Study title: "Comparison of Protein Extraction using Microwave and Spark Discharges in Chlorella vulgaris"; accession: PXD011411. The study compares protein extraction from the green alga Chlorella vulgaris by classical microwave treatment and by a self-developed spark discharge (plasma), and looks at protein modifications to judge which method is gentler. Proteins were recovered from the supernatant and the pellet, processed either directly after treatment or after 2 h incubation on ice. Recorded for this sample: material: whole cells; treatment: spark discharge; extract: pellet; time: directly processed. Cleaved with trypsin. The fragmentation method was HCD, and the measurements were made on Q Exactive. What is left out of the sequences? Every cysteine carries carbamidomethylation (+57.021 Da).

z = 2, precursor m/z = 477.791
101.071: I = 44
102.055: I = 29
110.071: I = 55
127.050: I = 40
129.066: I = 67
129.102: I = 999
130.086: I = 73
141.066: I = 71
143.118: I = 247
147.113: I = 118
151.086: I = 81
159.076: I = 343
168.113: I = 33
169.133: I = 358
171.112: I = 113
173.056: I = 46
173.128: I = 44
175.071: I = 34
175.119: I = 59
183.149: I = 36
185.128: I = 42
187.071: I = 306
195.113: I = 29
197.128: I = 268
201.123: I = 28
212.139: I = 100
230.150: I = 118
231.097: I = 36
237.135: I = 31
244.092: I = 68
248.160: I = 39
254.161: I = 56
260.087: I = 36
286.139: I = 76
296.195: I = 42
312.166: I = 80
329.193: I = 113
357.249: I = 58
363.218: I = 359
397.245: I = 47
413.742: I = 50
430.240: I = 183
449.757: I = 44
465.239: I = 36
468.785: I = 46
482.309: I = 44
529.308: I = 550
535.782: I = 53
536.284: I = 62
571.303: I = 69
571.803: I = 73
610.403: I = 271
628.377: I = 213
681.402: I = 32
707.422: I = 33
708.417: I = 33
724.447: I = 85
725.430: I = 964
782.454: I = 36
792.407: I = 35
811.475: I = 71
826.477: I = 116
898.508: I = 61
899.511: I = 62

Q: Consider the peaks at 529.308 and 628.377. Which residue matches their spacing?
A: A difference of 99.069 is observed; it matches valine (V), residue mass 99.068.

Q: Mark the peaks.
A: y1 = 175.12; b2-H2O = 212.14; b2 = 230.15; PVV internal = 296.20; y3-NH3 = 312.17; y3 = 329.19; y7^2 = 363.22; TPVV internal = 397.25; y8^2 = 413.74; y4 = 430.24; precursor-H2O^2 = 468.79; y5 = 529.31; y6 = 628.38; y7-H2O = 707.42; y7 = 725.43; y8 = 826.48

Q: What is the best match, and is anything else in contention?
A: KTPVVTPGR
P(correct): 99%
Other contenders: none in contention

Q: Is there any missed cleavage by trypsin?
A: Count: 1. Location: after K1.

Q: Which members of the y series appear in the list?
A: y1, y3, y4, y5, y6, y7 and y8.